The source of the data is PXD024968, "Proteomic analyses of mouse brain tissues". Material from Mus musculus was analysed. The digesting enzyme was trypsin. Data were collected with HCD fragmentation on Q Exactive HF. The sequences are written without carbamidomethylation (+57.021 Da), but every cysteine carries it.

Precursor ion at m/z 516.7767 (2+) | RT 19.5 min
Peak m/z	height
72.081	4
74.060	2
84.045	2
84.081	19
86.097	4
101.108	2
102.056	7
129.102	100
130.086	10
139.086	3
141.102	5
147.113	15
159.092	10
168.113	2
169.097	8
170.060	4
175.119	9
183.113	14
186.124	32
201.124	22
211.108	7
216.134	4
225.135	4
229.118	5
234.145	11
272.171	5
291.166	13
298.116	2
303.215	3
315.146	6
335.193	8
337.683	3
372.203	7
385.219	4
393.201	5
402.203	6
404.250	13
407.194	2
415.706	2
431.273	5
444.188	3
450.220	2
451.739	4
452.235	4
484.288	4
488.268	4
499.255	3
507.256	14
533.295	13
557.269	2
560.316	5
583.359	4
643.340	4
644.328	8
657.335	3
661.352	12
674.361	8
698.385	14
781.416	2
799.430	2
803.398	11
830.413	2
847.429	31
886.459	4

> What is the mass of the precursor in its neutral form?
Mass (neutral) 1031.539 Da, computed as (m/z − 1.00728) × 2.

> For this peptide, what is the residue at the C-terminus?
Lysine, i.e. K.

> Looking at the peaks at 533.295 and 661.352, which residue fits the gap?
Observed difference: 128.057. Matching residue: glutamine (Q). Residue mass: 128.059.

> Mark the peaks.
84.045 = imm E-H2O | 84.081 = imm K-NH3 | 86.097 = imm L/I | 101.108 = imm K | 102.056 = imm E | 129.102 = y1-H2O | 130.086 = y1-NH3 | 147.113 = y1 | 159.092 = imm W | 168.113 = b2-H2O | 169.097 = b2-NH3 | 186.124 = b2 | 216.134 = y2-H2O | 234.145 = y2 | 291.166 = y3 | 372.203 = b3 | 404.250 = y4 | 415.706 = y7-NH3(2+) | 444.188 = int. WQE | 488.268 = y8(2+) | 533.295 = y5 | 557.269 = int. WQEL | 643.340 = y6-H2O | 644.328 = y6-NH3 | 661.352 = y6 | 847.429 = y7

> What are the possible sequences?
GKWQELGSK, probability 99%
Likely co-fragmented peptide: RLDVVDTSK, 2+, precursor 516.79. Ions: 335.193 = y3 | 385.219 = b3 | 450.220 = y4 | 484.288 = b4 | 583.359 = b5 | 698.385 = b6 | 799.430 = b7 | 886.459 = b8